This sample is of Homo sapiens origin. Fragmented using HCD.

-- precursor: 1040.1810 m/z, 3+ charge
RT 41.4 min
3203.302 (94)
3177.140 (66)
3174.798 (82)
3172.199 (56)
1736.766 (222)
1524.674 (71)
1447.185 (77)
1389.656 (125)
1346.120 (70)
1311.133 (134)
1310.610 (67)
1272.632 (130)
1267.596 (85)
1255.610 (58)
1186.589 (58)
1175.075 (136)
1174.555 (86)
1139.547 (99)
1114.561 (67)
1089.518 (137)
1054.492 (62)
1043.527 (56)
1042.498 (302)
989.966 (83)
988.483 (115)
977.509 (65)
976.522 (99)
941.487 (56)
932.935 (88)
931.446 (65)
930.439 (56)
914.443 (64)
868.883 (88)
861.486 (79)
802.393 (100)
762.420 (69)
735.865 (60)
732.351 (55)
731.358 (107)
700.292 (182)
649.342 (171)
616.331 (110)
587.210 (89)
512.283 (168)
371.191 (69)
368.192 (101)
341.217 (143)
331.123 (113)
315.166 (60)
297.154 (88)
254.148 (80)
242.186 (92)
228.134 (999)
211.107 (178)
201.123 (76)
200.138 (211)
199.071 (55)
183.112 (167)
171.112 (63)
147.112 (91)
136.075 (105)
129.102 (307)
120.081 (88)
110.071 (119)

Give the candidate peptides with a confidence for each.
LNLSASNAAVAELKPDC(cam)C(cam)IDDVIHHEVK [99%]

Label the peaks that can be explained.
228.134 (b2), 129.102 (y1-H2O), 1736.766 (y14), 200.138 (a2), 211.107 (b2-NH3), 649.342 (y5), 512.283 (y4), 183.112 (internal LS-H2O), 341.217 (b3), 1089.518 (y18(2+)), 1389.656 (y25(2+)), 110.071 (immonium H), 976.522 (y8), 242.186 (internal LK), 147.112 (y1), 932.935 (y15(2+)), 297.154 (internal NLS-H2O), 868.883 (y14(2+)), 1174.555 (y20(2+)), 861.486 (y7), 201.123 (internal LS), 1524.674 (y12), 1346.120 (y24(2+)), 762.420 (y6), 371.191 (internal AVAE), 1310.610 (y23(2+)), 171.112 (internal AV), 315.166 (internal NLS), 941.487 (b10)

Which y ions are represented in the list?
y1, y4, y5, y6, y7, y8, y12, y14, y15, y18, y20, y23, y24 and y25.

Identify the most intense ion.
The ion at m/z 228.134 is b2, corresponding to the first 2 residues (LN), charge 1+.